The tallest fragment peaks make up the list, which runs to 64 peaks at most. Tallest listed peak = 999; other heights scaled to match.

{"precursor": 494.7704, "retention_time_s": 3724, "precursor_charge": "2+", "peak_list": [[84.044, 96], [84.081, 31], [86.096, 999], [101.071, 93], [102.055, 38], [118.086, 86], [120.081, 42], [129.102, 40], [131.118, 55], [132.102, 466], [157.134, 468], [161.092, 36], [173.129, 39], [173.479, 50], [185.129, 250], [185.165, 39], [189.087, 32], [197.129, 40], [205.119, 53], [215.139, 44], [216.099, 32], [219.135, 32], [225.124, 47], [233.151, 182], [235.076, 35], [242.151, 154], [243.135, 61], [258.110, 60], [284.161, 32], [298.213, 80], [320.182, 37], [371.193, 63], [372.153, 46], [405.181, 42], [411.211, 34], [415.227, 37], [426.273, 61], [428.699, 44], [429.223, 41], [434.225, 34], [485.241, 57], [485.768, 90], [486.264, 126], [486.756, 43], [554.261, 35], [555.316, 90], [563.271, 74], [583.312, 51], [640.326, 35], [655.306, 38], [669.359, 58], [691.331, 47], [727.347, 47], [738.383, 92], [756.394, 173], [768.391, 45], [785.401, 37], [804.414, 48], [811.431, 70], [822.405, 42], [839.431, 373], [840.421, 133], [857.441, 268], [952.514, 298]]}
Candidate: AILQENSTL
Confidence: 99%
Modified residues: none
Chemical formula: C42H73N11O16
Protein: Ubiquitin carboxyl-terminal hydrolase 3 (USP3, Q9Y6I4)
Precursor neutral mass: 987.526 Da
Order not fixed by the main ion series: A1-I2
Peak labels:
132.102,y(1)
233.151,y(2)
320.182,y(3)
434.225,y(4)
563.271,y(5)
691.331,y(6)
804.414,y(7)
185.129,b(2)
298.213,b(3)
426.273,b(4)
555.316,b(5)
669.359,b(6)
756.394,b(7)
857.441,b(8)
215.139,y(2)-H2O
738.383,b(7)-H2O
839.431,b(8)-H2O
840.421,b(8)-NH3
157.134,a(2)
485.768,precursor-H2O++
161.092,internal-ST-CO
189.087,internal-ST
242.151,internal-LQ
258.110,internal-QE
371.193,internal-LQE
372.153,internal-QEN
485.241,internal-LQEN
84.044,imm(E-H2O)
86.096,imm(L/I)
101.071,imm(Q)
102.055,imm(E)

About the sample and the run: The sample analysed here came from Homo sapiens. The peptides were measured without protease digestion. Acquired on Orbitrap Fusion.